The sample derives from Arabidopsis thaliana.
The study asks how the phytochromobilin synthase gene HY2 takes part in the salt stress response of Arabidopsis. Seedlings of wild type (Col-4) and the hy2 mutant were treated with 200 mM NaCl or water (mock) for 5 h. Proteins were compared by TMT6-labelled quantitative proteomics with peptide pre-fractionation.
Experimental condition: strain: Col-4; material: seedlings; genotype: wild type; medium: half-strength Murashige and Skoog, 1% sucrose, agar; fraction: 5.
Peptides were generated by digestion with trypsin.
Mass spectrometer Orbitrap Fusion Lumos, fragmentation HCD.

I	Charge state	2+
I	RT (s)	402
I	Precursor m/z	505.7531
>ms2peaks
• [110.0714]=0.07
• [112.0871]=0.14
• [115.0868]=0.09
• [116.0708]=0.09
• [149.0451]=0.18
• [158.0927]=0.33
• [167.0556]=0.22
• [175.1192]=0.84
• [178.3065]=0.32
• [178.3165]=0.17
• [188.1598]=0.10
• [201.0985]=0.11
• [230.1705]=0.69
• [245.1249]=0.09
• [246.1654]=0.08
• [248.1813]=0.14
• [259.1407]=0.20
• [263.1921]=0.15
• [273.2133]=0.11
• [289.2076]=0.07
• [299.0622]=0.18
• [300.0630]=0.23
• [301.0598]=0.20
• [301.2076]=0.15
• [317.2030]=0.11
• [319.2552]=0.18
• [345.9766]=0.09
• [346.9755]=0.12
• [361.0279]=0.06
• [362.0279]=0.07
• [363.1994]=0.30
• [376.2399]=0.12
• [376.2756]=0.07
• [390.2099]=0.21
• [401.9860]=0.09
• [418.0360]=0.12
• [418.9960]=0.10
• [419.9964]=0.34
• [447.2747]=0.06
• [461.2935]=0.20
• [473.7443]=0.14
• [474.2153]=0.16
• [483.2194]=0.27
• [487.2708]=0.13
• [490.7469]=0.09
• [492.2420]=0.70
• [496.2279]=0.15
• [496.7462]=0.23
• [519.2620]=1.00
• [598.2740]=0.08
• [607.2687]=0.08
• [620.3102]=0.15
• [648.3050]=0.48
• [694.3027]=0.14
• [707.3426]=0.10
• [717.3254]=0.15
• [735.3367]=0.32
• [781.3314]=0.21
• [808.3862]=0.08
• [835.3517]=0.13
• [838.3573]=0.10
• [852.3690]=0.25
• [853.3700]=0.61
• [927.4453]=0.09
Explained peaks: y1 +R (175.1192) | y3 +ST (363.1994) | y4 +E (492.2420) | y5 +D (607.2687) | y6 +S (694.3027) | b1 +[+229.1629]-S (317.2030) | b3 +SD (519.2620) | b4 +E (648.3050) | b5 +S (735.3367) | y1-NH3 (158.0927) | y2-NH3 (259.1407) | b5-H2O (717.3254) | a1 (289.2076) | a2 (376.2399) | a4 (620.3102) | a5 (707.3426) | precursor-H2O++ (496.7462) | imm R-NH3 (112.0871) | cleaved tag (230.1705)
Peptide candidates:
#1 [+229.1629]-SSDESTR - 0.99
Mods: a TMT 6/10/11-plex tag on the N-terminus
Formula: C36[13C]4H68N11[15N]O18
Theoretical neutral mass: 1009.4879 Da
Cleavages seen: 6 of 6
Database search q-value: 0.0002
Precursor neutral mass: 1009.492 Da